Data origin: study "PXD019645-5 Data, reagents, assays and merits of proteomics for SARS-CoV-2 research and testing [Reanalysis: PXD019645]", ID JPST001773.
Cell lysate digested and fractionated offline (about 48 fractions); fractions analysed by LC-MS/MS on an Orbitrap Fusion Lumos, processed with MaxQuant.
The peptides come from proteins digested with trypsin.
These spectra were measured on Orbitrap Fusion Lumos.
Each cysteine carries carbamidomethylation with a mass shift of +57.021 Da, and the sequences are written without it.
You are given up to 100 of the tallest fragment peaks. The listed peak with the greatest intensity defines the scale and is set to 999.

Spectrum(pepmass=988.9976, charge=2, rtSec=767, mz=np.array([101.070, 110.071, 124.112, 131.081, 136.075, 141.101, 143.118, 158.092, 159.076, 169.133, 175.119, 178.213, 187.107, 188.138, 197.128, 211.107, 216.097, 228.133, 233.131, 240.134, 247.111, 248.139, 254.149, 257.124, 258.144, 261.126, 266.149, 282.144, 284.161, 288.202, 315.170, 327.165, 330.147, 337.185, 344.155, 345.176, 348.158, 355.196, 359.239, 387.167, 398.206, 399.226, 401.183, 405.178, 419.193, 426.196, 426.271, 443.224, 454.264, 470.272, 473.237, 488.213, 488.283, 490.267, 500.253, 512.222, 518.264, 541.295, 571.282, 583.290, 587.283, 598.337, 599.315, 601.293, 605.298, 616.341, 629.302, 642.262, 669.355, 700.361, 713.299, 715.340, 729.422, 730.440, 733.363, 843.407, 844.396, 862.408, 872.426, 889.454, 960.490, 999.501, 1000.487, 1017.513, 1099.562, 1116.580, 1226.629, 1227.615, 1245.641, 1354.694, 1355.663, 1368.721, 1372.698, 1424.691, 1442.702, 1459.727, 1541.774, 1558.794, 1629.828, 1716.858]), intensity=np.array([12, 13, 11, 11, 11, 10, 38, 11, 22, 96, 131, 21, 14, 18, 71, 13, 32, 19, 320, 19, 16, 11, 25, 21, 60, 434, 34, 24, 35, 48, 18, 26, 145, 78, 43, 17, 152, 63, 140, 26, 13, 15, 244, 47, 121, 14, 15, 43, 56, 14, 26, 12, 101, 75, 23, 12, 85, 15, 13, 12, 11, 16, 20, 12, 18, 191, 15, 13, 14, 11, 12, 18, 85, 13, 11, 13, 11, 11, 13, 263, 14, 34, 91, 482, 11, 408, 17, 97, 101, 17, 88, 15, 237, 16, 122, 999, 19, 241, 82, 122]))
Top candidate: M[+15.9949]LSAVSQQVQCIQEALR
How sure: high, 99%
Alternatives: none
Mods: oxidation on M1 | Elemental formula: C81H141N25O28S2 | Calculated monoisotopic mass: 1975.9819 Da | Mass error: -0.6 ppm | Intensity explained: 87% | Bond coverage: 14 of 16 | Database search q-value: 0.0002 | Order not shown by the fragments: M1-L2
Peaks accounted for:
* 1459.727 = y12
* 1017.513 = y8
* 261.126 = b2
* 1116.580 = y9
* 233.131 = a2
* 889.454 = y7
* 401.183 = b4-H2O
* 1558.794 = y13
* 1372.698 = y11
* 616.341 = y5
* 348.158 = b3
* 330.147 = b3-H2O
* 359.239 = y3
* 175.119 = y1
* 1716.858 = y15
* 1442.702 = y12-NH3
* 419.193 = b4
* 488.283 = y4
* 1227.615 = y10-NH3
* 1000.487 = y8-NH3
* 1355.663 = y11-NH3
* 729.422 = y6
* 518.264 = b5
* 1629.828 = y14
* 490.267 = a5
* 197.128 = b2-CH4SO
* 355.196 = b4-CH4SO
* 258.144 = int(SAV)
* 454.264 = b5-CH4SO
* 288.202 = y2
* 443.224 = int(VSQQ)
* 344.155 = int(SQQ)
* 284.161 = b3-CH4SO
* 999.501 = y8-H2O
* 216.097 = int(SQ)
* 500.253 = b5-H2O
* 159.076 = int(SA)
* 257.124 = int(QQ)
* 599.315 = y5-NH3
* 240.134 = int(SAV-H2O)
* 1541.774 = y13-NH3
* 228.133 = int(QV)
* 605.298 = b6
* 715.340 = b7-H2O
* 1226.629 = y10-H2O
* 1354.694 = y11-H2O
* 345.176 = int(SAVS)
* 598.337 = y5-H2O
* 541.295 = b6-CH4SO
* 187.107 = int(VS)
* 669.355 = b7-CH4SO
* 470.272 = y4-H2O
* 960.490 = b9
* 843.407 = b8-H2O
* 872.426 = y7-NH3
* 101.070 = Imm-Q
* 1099.562 = y9-NH3
* 158.092 = y1-NH3
* 587.283 = b6-H2O
* 131.081 = int(SA-CO)